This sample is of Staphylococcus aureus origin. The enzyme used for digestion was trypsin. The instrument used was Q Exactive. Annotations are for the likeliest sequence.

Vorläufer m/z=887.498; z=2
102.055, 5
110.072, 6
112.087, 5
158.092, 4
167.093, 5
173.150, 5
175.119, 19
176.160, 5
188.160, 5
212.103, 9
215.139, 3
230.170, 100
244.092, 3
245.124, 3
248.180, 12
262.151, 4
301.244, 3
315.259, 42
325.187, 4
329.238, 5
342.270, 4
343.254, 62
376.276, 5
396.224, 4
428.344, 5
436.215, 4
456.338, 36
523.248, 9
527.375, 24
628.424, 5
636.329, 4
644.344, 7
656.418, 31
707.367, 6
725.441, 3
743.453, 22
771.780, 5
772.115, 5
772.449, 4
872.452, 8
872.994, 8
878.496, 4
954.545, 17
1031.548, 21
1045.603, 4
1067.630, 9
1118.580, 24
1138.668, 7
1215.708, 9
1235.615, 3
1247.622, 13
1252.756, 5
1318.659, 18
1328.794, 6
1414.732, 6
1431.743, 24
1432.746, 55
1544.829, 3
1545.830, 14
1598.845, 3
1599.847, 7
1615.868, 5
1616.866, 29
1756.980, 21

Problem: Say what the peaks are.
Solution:
175.119 y1 +R
262.151 y2 +S
436.215 y4 +SS
523.248 y5 +S
636.329 y6 +I
707.367 y7 +A
1031.548 y10 +PNL
1118.580 y11 +S
1247.622 y12 +E
1318.659 y13 +A
1431.743 y14 +L
343.254 b1 +[TMT6plex]-I
456.338 b2 +L
527.375 b3 +A
656.418 b4 +E
743.453 b5 +S
954.545 b7 +PN
1067.630 b8 +L
1138.668 b9 +A
158.092 y1-NH3
245.124 y2-NH3
725.441 b5-H2O
315.259 a1
428.344 a2
628.424 a4
878.496 precursor-H2O 2+
212.103 int. PN
325.187 int. PNL
396.224 int. PNLA
102.055 imm(E)
112.087 imm(R-NH3)
230.170 cleaved tag

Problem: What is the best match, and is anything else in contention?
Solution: [TMT6plex]-ILAESPNLAISSSSR
Conf.: confident, 99%